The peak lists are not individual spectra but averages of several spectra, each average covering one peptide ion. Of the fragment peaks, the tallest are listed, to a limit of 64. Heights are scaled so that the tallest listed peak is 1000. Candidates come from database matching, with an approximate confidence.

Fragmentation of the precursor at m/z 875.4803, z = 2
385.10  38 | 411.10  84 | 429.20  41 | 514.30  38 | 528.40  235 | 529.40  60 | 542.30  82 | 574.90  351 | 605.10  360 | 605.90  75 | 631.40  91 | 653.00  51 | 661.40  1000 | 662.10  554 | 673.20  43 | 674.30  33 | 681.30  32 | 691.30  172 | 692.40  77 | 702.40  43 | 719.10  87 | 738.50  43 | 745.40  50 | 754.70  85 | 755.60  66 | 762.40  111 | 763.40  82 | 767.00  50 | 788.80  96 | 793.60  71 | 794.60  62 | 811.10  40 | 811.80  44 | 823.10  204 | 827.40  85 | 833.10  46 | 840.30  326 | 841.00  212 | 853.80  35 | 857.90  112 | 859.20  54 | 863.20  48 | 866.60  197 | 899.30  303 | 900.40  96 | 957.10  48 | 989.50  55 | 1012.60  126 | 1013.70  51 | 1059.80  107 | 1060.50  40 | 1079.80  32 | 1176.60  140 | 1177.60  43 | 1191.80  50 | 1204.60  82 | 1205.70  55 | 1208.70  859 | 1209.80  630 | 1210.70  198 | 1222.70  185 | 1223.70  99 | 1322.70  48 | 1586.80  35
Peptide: ELADIPVLHAYPVGQK
Probability correct: 0.99
Calculated mass: 1748.9461 Da; Explained intensity: 60%; Backbone bonds with an ion: 10 of 15; From protein: Esterase YjfP (yjfP, P39298); Organism: Escherichia coli
Labelled peaks: {"b4-H2O": 411.10, "b4": 429.20, "a5": 514.30, "y5": 528.40, "y5 M+1": 529.40, "b5": 542.30, "y11²⁺": 605.10, "y12²⁺": 661.40, "y6": 691.30, "y6 M+1": 692.40, "y13²⁺": 719.10, "b7": 738.50, "y14²⁺": 754.70, "y7": 762.40, "y15²⁺": 811.10, "precursor-H2O²⁺": 866.60, "y8": 899.30, "y8 M+1": 900.40, "y9": 1012.60, "y9 M+1": 1013.70, "b10": 1059.80, "y11-NH3": 1191.80, "b11-H2O": 1204.60, "b11-H2O M+1": 1205.70, "y11": 1208.70, "y11 M+1": 1209.80, "b11": 1222.70, "b11 M+1": 1223.70, "b15-NH3": 1586.80}

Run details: The sample analysed here came from Escherichia coli. Ion dissociation was performed by CID. Fragment m/z values are accurate only to about 0.5.